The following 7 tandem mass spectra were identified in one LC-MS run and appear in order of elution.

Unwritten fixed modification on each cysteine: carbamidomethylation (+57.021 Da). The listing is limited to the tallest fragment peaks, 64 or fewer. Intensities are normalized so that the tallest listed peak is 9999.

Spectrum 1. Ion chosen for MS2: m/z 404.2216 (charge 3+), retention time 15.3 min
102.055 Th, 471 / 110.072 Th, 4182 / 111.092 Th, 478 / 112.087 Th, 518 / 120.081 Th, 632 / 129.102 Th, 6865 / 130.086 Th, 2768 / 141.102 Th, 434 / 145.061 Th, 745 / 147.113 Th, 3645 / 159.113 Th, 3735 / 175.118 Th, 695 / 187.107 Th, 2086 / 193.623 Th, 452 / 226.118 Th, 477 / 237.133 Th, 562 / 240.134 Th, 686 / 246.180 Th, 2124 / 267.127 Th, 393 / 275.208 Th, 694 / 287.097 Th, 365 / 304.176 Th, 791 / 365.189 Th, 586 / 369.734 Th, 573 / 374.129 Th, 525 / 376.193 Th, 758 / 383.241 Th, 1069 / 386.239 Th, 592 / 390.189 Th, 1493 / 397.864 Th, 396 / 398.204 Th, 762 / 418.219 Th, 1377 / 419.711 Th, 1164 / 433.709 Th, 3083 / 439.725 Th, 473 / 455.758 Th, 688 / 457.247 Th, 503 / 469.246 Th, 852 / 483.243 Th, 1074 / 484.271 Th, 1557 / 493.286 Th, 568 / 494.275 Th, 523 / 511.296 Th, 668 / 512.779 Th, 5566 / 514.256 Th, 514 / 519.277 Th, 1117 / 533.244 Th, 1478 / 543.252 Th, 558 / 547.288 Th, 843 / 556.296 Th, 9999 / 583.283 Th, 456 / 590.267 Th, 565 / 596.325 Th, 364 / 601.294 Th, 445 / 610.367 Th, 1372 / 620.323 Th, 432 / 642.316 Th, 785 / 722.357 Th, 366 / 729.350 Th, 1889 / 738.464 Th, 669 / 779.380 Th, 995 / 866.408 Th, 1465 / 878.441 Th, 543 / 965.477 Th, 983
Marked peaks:
- y1, 147.113
- y2, 246.180
- y3, 383.241
- y4, 511.296
- y5, 610.367
- y6, 738.464
- y6(2+), 369.734
- y8(2+), 455.758
- y9(2+), 484.271
- y10(2+), 512.779
- y11(2+), 556.296
- b2, 187.107
- b7, 601.294
- b10, 965.477
- b10(2+), 483.243
- y1-H2O, 129.102
- y1-NH3, 130.086
- y4-H2O, 493.286
- y4-NH3, 494.275
- y11-H2O(2+), 547.288
- b3-H2O, 226.118
- b7-H2O, 583.283
- a2, 159.113
- internal-SG, 145.061
- internal-HV, 237.133
- internal-GGGD, 287.097
- imm. H, 110.072
Sequence: VSGGGDKVQHVK
Confidence: firm
PTMs: none
Chemical formula: C51H87N17O17
Intensity explained: 65%
Cleavages seen: 10 of 11
Species: Mus musculus
Residues whose order the peaks leave open: G5-D6
Probably co-isolated: RFNDGTDEKK (3+, m/z 403.87): y2 275.208, b2 304.176, b3 418.219, y4 519.277, b4 533.244, b5 590.267, y5 620.323

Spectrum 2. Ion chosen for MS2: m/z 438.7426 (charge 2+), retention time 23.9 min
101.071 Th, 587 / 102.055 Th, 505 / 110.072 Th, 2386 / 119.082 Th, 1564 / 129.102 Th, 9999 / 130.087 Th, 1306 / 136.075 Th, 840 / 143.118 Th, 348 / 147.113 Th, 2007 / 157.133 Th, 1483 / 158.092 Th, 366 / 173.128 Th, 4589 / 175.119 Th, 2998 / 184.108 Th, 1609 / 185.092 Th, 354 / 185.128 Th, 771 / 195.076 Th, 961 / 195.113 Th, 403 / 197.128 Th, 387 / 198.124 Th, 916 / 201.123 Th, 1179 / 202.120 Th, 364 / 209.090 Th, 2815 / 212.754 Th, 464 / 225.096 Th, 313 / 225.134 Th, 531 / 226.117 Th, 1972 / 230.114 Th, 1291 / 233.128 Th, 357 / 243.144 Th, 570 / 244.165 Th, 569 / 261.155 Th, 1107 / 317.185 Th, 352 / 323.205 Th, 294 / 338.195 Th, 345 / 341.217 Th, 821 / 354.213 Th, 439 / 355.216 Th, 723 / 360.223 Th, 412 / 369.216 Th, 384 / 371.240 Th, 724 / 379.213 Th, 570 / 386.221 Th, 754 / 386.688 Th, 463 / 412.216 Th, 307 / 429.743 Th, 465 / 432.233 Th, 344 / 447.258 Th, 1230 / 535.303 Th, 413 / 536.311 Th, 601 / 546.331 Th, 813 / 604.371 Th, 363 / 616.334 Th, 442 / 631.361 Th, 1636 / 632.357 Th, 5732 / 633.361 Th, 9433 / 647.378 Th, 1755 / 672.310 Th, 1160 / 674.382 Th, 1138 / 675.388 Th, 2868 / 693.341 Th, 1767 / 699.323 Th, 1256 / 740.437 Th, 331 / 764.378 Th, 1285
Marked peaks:
- y1, 147.113
- y2, 261.155
- y3, 360.223
- y4, 447.258
- y5, 546.331
- y6, 647.378
- b2, 230.114
- b6, 616.334
- y1-H2O, 129.102
- y1-NH3, 130.087
- y2-H2O, 243.144
- y7-H2O(2+), 379.213
- b4-H2O, 412.216
- a2, 202.120
- p-H2O(2+), 429.743
- imm. Q, 101.071
Sequence: TQTVSVNK
Confidence: good
PTMs: none
Chemical formula: C36H65N11O14
Intensity explained: 27%
Cleavages seen: 6 of 7
Species: Mus musculus
Residues whose order the peaks leave open: T1-Q2

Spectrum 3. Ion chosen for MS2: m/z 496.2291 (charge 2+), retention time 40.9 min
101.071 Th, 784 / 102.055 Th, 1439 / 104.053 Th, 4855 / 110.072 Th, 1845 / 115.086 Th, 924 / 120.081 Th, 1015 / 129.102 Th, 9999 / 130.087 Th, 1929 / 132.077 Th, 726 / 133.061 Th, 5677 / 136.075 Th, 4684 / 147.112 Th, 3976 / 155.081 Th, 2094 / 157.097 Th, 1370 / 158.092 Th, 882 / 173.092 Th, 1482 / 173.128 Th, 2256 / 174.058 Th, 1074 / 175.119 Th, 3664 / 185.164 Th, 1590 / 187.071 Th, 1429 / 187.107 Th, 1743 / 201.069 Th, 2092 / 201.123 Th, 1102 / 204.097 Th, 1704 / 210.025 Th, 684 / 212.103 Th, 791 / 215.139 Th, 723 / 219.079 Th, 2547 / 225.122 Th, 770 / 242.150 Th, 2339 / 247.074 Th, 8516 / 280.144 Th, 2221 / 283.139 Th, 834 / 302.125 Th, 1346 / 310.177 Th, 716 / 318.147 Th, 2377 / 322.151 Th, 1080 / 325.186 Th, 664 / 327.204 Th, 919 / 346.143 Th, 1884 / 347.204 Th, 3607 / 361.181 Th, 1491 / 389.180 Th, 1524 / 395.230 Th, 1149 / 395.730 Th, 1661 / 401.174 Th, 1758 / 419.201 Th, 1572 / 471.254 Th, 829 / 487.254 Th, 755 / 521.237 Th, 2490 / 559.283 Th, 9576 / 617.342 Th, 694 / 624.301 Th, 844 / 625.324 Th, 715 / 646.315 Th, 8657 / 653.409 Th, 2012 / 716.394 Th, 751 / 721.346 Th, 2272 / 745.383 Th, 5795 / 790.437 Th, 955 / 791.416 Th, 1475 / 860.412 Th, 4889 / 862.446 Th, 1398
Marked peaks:
- y1, 175.119
- y3, 347.204
- y5, 559.283
- y5(2+), 280.144
- y6, 646.315
- y7, 745.383
- y8, 860.412
- b2, 247.074
- b3, 346.143
- y1-NH3, 158.092
- a2, 219.079
- a3, 318.147
- internal-AT-H2O, 155.081
- internal-AT, 173.092
- internal-DA, 187.071
- internal-VS, 187.107
- imm. M, 104.053
Sequence: MDVSPDATR
Confidence: firm
PTMs: none
Chemical formula: C39H66N12O16S
Intensity explained: 45%
Cleavages seen: 6 of 8
Species: Mus musculus
Residues whose order the peaks leave open: P5-D6, A7-T8

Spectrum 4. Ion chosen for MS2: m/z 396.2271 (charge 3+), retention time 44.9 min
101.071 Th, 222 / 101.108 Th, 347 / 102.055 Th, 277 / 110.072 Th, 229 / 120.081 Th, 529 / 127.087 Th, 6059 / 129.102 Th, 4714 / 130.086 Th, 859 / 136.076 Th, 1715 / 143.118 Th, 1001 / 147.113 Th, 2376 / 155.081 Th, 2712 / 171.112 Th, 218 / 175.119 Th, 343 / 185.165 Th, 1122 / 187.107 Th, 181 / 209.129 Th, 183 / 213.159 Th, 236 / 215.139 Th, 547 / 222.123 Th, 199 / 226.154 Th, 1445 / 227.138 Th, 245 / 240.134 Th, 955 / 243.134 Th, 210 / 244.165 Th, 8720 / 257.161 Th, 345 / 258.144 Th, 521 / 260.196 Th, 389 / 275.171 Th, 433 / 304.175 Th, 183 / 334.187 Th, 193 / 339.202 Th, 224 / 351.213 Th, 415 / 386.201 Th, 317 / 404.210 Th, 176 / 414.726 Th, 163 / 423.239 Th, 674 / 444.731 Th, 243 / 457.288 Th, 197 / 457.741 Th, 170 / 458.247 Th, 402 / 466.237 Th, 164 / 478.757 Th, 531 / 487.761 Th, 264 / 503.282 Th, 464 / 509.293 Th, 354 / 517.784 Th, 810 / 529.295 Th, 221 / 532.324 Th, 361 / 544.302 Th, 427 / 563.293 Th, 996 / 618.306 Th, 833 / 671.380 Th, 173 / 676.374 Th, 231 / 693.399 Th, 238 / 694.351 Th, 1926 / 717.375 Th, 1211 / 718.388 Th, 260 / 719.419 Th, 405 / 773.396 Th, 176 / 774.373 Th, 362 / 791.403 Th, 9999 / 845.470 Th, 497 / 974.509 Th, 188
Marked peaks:
- y1, 147.113
- y2, 275.171
- y3, 404.210
- y4, 503.282
- y5, 618.306
- y6, 717.375
- y7, 845.470
- y7(2+), 423.239
- y8, 974.509
- y8(2+), 487.761
- y9(2+), 544.302
- b2, 213.159
- y1-H2O, 129.102
- y1-NH3, 130.086
- y2-H2O, 257.161
- y2-NH3, 258.144
- y3-H2O, 386.201
- y7-NH3(2+), 414.726
- y8-H2O(2+), 478.757
- b4-NH3(2+), 227.138
- b6-NH3(2+), 334.187
- a2, 185.165
- imm. Q, 101.071
- imm. K, 101.108
- imm. E, 102.055
Sequence: VLEKVDVEQK
Confidence: firm
PTMs: none
Chemical formula: C52H91N13O18
Intensity explained: 29%
Cleavages seen: 9 of 9
Species: Mus musculus
Residues whose order the peaks leave open: none

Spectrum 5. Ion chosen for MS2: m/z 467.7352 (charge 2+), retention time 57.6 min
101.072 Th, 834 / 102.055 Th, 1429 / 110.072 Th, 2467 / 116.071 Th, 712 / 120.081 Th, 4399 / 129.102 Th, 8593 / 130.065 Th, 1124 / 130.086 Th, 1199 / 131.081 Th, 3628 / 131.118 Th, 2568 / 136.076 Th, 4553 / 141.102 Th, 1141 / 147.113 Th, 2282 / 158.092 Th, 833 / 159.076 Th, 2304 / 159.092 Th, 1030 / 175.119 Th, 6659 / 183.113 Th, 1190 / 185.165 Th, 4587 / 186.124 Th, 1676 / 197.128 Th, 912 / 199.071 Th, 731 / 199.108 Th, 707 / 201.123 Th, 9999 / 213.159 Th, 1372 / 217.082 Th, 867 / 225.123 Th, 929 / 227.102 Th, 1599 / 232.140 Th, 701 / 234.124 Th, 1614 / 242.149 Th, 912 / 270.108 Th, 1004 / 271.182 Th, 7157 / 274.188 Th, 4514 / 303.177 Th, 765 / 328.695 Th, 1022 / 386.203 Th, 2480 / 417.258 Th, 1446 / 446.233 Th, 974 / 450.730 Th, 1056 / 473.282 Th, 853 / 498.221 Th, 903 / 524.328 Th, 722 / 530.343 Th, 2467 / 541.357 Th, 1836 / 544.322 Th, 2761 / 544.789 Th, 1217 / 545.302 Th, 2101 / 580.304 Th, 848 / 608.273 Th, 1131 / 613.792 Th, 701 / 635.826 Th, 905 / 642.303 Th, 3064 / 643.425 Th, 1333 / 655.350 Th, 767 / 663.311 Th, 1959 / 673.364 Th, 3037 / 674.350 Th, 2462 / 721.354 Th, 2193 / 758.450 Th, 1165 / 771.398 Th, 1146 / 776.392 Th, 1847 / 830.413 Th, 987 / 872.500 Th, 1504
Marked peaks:
- y1, 175.119
- y2, 274.188
- y4, 446.233
- y5, 545.302
- y6, 674.350
- y7, 771.398
- y7(2+), 386.203
- y1-NH3, 158.092
- imm. E, 102.055
- imm. Y, 136.076
Sequence: YPEVGDVR
Confidence: good
PTMs: none
Chemical formula: C41H63N11O14
Intensity explained: 21%
Cleavages seen: 6 of 7
Residues whose order the peaks leave open: G5-D6

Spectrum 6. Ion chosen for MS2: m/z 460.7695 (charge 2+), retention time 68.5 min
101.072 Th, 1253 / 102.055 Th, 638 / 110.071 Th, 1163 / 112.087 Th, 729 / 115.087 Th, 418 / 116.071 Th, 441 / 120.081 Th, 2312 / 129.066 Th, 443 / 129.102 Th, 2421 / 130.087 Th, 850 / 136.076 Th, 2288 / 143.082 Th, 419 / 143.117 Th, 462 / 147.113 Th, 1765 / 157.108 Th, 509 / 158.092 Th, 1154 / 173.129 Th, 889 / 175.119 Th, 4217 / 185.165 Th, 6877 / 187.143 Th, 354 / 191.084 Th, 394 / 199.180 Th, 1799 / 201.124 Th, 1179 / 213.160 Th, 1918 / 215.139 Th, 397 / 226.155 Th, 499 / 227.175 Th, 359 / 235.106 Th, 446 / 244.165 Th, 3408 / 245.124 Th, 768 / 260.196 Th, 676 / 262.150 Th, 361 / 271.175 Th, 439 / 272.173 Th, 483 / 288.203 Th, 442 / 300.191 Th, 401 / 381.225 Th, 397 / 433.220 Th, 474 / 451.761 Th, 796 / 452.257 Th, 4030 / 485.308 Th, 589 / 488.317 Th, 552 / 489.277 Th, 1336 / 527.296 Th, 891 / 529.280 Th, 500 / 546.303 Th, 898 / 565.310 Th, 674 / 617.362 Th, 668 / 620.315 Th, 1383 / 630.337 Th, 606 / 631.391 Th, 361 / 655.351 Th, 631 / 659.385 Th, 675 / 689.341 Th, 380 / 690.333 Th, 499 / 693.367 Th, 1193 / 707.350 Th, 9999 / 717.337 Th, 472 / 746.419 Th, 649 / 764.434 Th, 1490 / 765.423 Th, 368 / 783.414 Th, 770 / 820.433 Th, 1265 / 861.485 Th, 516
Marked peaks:
- y1, 175.119
- y2, 262.150
- y4, 488.317
- y5, 617.362
- y6, 764.434
- b3, 433.220
- b4, 546.303
- b5, 659.385
- b6, 746.419
- y1-H2O, 157.108
- y1-NH3, 158.092
- y2-NH3, 245.124
- b4-NH3, 529.280
- a5, 631.391
- p-H2O(2+), 451.761
- p-NH3(2+), 452.257
- imm. E, 102.055
- imm. R-NH3, 112.087
- imm. F, 120.081
Sequence: RFELLSR
Confidence: firm
PTMs: none
Chemical formula: C41H69N13O11
Intensity explained: 28%
Cleavages seen: 6 of 6
Species: Mus musculus
Residues whose order the peaks leave open: none

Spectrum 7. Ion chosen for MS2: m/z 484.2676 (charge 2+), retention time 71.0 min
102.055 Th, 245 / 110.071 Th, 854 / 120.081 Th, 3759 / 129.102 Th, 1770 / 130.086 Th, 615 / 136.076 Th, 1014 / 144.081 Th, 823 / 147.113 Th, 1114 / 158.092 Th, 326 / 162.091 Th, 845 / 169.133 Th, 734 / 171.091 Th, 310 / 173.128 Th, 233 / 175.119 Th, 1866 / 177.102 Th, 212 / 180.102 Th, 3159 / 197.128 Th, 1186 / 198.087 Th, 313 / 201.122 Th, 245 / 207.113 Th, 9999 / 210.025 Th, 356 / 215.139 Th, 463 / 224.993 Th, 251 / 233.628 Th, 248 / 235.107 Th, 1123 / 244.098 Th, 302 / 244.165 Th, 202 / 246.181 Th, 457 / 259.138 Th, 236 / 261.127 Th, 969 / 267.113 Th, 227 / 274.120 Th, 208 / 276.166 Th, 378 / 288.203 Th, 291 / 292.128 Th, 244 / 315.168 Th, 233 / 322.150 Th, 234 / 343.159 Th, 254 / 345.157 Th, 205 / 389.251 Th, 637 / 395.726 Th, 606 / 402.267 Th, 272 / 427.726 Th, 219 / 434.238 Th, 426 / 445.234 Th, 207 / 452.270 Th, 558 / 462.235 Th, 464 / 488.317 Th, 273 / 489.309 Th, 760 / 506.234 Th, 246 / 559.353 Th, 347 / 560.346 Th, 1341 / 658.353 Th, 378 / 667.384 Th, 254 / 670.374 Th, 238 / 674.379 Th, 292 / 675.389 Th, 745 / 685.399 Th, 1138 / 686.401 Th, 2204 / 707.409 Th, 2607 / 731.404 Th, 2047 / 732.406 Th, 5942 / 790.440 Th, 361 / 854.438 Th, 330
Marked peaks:
- y1, 147.113
- y2, 246.181
- y4, 402.267
- y5, 489.309
- y6, 560.346
- y7, 707.409
- y8, 854.438
- y8(2+), 427.726
- b2, 261.127
- y1-H2O, 129.102
- y1-NH3, 130.086
- y8-CH4SO, 790.440
- y8-CH4SO(2+), 395.726
- b2-CH4SO, 197.128
- b7-CH4SO, 658.353
- p-CH4SO(2+), 452.270
- internal-ASGV, 315.168
- imm. F, 120.081
Sequence: LM(+15.99)FASGVVK
Confidence: firm
PTMs: oxidation on M2
Chemical formula: C44H74N10O12S
Intensity explained: 30%
Cleavages seen: 7 of 8
Species: Mus musculus
Residues whose order the peaks leave open: G6-V7

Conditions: Sample species: Mus musculus. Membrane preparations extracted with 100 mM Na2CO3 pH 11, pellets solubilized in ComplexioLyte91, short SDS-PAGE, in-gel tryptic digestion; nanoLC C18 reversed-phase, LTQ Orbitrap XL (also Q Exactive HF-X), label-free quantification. Experimental condition: genotype: wild type; material: spleen; extract: integral membrane fraction (carbonate-extracted); time: adult. Digestion protease: trypsin.